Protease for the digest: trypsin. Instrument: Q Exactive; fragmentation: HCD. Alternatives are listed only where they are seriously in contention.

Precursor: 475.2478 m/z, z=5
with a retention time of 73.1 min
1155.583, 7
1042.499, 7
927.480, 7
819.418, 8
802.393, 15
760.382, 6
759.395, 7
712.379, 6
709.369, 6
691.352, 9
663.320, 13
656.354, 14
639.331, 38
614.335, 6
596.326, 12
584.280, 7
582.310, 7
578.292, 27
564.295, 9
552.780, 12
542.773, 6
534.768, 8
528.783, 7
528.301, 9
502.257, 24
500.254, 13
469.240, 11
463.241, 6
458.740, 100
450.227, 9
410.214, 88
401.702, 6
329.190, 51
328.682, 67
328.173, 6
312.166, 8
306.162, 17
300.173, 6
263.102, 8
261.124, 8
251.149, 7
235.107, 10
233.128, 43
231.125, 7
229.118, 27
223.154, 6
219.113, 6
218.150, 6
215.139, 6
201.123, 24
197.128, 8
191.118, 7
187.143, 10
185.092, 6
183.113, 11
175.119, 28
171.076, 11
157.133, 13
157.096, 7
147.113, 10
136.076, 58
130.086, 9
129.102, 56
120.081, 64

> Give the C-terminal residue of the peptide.
Arginine, written R.

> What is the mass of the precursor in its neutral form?
2371.203 Da, found by subtracting 1.00728 from the m/z and multiplying the difference by 5.

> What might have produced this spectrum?
1) LDSQKHIDFALTSPYGGGRPGR, 99%

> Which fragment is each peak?
458.740	y9++
410.214	y8++
328.682	y7++
120.081	immonium F
136.076	immonium Y
329.190	y3
233.128	int. PY-CO
639.331	y7-NH3
175.119	y1
578.292	b10++
229.118	b2
201.123	a2
502.257	y10++
306.162	y9+++
802.393	y8-NH3
656.354	y7
552.780	y11++
469.240	b8++
235.107	int. DF-CO
187.143	int. LT-CO
691.352	b6-H2O
450.227	y9-NH3++
819.418	y8
197.128	int. LT-H2O
263.102	int. DF
261.124	int. PY
312.166	y3-NH3
582.310	y6-NH3
1155.583	b10
251.149	int. HI
157.096	int. SP-CO
191.118	int. FA-CO
300.173	y6++
219.113	int. FA
328.173	int. GGGR
401.702	y8-NH3++
185.092	int. SP
215.139	int. LT
542.773	b9++
223.154	int. HI-CO

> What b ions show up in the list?
b2, b8, b9 and b10.

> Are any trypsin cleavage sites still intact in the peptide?
1 skipped, after K5.